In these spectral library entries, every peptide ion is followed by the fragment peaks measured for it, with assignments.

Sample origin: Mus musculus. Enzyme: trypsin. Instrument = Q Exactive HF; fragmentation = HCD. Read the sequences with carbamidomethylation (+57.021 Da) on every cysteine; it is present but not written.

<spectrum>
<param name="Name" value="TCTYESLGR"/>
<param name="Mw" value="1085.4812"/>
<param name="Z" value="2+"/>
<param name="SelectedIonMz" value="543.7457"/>
<MZ>120.0805 129.0653 129.1018 130.0642 130.0859 136.0753 145.0962 147.1121 155.0803 156.0754 158.0916 159.0909 169.0958 169.1328 171.0754 173.0909 173.1282 175.1184 183.1120 185.0905 185.1272 186.1221 187.1068 187.1432 197.1276 200.1388 201.1224 204.1335 212.1020 213.0863 215.1128 215.1369 226.1173 230.1126 230.1480 234.1434 240.0959 240.1310 242.1496 244.1638 248.1586 257.1594 262.0834 262.1465 272.1707 284.1226 288.2004 304.9766 319.1982 369.2157 397.2075 432.2534 495.8065 497.2280 503.2275 515.2942 525.2261 534.2468 561.2888 724.3591 788.3906 825.4050 845.4474 885.4337</MZ>
<relInt>301 218 999 74 409 509 135 584 132 65 147 62 66 122 135 61 362 736 66 81 59 57 70 74 144 128 242 75 56 127 65 58 141 152 57 62 118 55 143 64 219 58 76 172 291 78 149 137 68 66 123 153 63 140 61 114 57 57 81 163 81 364 133 56</relInt>
<annotation>"" "" "" "" "" "immonium Y" "" "" "" "" "y1-NH3+" "" "" "" "" "" "" "y1+" "" "" "" "" "" "" "" "" "" "" "" "" "y2-NH3+" "" "" "" "" "" "" "" "" "" "" "" "b2+" "" "" "" "" "" "" "" "" "y4+" "" "" "" "" "" "" "y5+" "y6+" "" "y7+" "" ""</annotation>
</spectrum>
How sure: almost certain, 98%

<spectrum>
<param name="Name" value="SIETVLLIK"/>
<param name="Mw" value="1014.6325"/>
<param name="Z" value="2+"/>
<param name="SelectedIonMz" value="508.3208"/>
<MZ>120.0805 127.0860 128.1067 129.1017 130.0649 130.0864 136.0751 143.1170 147.1122 155.0806 157.1331 158.0922 159.0909 169.1326 173.1277 175.1181 183.1122 183.1486 185.1645 187.1434 197.1280 199.1792 201.1039 201.1228 213.0856 213.1597 215.1381 217.1347 227.1741 228.1332 229.1173 233.1634 235.1081 243.1318 244.1638 260.1956 288.2024 294.1407 304.9757 312.1532 314.2080 326.2408 330.1643 331.1756 373.2803 397.2466 415.2489 425.2467 427.2895 443.2473 486.3629 526.7949 528.3403 538.3207 556.3314 585.4329 638.3698 686.4782 751.4541 797.5113 815.5203 898.5174 955.5376</MZ>
<relInt>215 18 75 102 37 54 118 17 107 50 13 16 33 10 999 105 16 10 17 18 18 41 12 239 36 16 55 11 33 18 91 14 13 12 10 89 16 11 32 57 57 17 63 26 61 12 11 47 39 76 46 10 12 46 35 15 50 67 36 36 122 11 33</relInt>
<annotation>"" "" "" "y1-H2O+" "" "y1-NH3+" "" "" "y1+" "" "" "" "" "" "a2+" "" "b2-H2O+" "" "int. VL-CO" "" "" "int. LL-CO" "" "b2+" "" "int. VL" "int. IE-CO" "" "int. LL" "" "" "" "" "int. IE" "" "y2+" "" "" "" "b3-H2O+" "int. TVL" "int. VLL" "b3+" "" "y3+" "" "" "" "int. TVLL" "int. IETV" "y4+" "" "" "" "" "y5+" "" "y6+" "" "y7-H2O+" "y7+" "" ""</annotation>
</spectrum>
How sure: almost certain, 99%

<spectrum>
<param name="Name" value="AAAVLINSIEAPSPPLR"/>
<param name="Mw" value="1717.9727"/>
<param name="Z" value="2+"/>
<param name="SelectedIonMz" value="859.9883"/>
<MZ>120.0802 129.1021 130.0864 136.0753 143.0813 143.1172 147.1124 159.0914 169.0966 171.1118 173.1281 175.1176 185.1271 185.1641 199.1790 201.1222 207.1122 213.1592 214.1175 217.0965 218.1492 223.0096 227.1746 235.1070 242.1491 285.1910 303.0852 304.9734 313.1856 319.1976 327.2002 330.1789 355.2339 358.2156 381.2492 384.1872 398.2778 426.2674 434.2234 440.2874 482.3058 521.2560 620.3204 664.3642 666.3893 707.3518 737.4291 821.3980 841.4686 866.4724 979.5524 1007.4887 1066.5802 1067.5634 1111.6257 1158.4806 1170.5319 1180.6228 1227.5648 1229.5386 1284.5889 1293.7010 1371.6097 1406.7865</MZ>
<relInt>821 696 101 407 276 129 102 232 238 108 304 425 83 92 117 283 382 96 933 241 84 103 138 422 131 448 290 84 717 113 268 244 121 136 96 85 91 631 106 81 337 438 123 113 794 287 543 502 378 579 287 468 350 120 99 84 114 999 92 97 480 565 425 405</relInt>
<annotation>"" "" "" "" "b2+" "int. AV-CO" "" "" "int. AP" "int. AV" "int. SI-CO" "y1+" "" "int. VL-CO" "int. LI-CO" "int. SI" "" "int. VL" "b3+" "" "" "" "int. LI" "" "int. AAV" "a4+" "" "" "b4+" "" "" "" "int. AAVL" "" "" "" "" "b5+" "" "int. VLIN" "y4+" "" "" "" "y6+" "" "y7+" "" "" "y8+" "y9+" "" "y10+" "" "" "" "" "y11+" "" "" "" "y12+" "" "y13+"</annotation>
</spectrum>
How sure: almost certain, 99%

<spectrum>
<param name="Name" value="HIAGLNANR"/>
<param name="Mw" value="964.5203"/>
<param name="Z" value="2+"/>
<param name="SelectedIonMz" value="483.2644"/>
<MZ>120.3571 129.1016 130.0850 138.0655 147.1120 153.7964 175.1179 178.1330 200.0834 206.1279 209.1398 223.1169 223.1544 251.1494 272.1317 289.1599 304.1740 329.1460 373.3640 382.2078 473.7379 587.3266 644.3432 698.3552 715.3808 764.4142 828.4623</MZ>
<relInt>18 107 27 73 42 17 193 245 73 35 23 40 999 261 27 22 85 20 19 20 33 19 109 20 747 24 220</relInt>
<annotation>"" "" "" "" "" "" "y1+" "" "" "" "" "" "a2+" "b2+" "y2-NH3+" "y2+" "b3-H2O+" "" "" "" "" "y5+" "y6+" "y7-NH3+" "y7+" "" "y8+"</annotation>
</spectrum>
How sure: almost certain, 99%